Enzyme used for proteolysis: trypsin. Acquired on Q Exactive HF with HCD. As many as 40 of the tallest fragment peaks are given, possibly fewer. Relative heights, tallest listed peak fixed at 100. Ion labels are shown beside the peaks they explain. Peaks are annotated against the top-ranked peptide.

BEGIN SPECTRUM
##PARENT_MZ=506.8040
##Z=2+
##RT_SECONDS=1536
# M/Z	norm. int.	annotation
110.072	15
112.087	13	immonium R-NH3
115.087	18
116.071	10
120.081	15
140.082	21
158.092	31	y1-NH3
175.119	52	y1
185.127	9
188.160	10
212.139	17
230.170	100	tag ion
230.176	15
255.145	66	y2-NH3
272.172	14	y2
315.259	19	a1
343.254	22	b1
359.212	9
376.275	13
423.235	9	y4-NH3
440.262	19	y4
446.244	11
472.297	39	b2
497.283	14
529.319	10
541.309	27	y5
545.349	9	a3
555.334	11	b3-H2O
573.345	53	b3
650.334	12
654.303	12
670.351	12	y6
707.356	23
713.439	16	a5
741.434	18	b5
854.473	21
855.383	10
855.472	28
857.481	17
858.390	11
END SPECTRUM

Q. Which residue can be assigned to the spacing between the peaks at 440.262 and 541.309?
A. Here the gap is 101.047, a match for threonine (T) with its residue mass of 101.048.

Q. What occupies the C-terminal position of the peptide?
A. Arginine, i.e. R.

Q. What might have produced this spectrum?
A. (+229.16)-IETPAPR - 95%